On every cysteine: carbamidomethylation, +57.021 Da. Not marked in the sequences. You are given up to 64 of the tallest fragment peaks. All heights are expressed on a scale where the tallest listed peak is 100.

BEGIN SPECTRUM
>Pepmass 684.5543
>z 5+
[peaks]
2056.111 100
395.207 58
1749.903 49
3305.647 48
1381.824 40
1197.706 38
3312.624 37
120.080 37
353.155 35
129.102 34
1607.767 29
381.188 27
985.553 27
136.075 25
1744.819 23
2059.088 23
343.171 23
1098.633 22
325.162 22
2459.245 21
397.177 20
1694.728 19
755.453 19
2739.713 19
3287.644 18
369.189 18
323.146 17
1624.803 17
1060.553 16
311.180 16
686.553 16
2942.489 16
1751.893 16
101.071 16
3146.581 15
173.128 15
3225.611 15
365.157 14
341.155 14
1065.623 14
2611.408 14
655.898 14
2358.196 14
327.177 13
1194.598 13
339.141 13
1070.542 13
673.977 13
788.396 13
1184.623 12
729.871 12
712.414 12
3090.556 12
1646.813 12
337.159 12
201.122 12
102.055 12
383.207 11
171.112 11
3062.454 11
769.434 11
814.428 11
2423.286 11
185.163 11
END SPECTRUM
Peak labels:
985.553  y8
1098.633  y9
1197.706  y10
655.898  y11²⁺
1381.824  y12
755.453  y13²⁺
3090.556  y26
1624.803  y28²⁺
3305.647  y29
171.112  b2
3287.644  y29-H2O
353.155  int. HQS
101.071  immonium Q
102.055  immonium E
120.080  immonium F
136.075  immonium Y
Ranking:
#1 LGTGFSDEELEEHHQSLQALVLPTPRPYVR: strong, 90%
Modifications: none | Chemical formula: C152H236N42O48 | Share of listed intensity explained: 29% | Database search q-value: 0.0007 | Source protein: DNA ligase 1 (Lig1, P37913) | Order not fixed by the main ion series: T3-G4, F5-L17, P23-R30

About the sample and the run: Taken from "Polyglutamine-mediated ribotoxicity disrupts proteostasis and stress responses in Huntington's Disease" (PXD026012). The study covers Homo sapiens and Mus musculus. Polysome or detergent-resistant aggregate proteins precipitated with methanol-chloroform, reduced, alkylated and trypsin digested in urea. Peptides were separated by nanoLC on a C18 EASY-Spray column and analysed by data-dependent MS/MS on a Q Exactive Plus or Orbitrap Elite. Recorded for this sample: method: HCD, Orbitrap MS/MS peak list (MaxQuant). Proteins were digested with trypsin. Note that fragments of known charge are reported as if singly charged.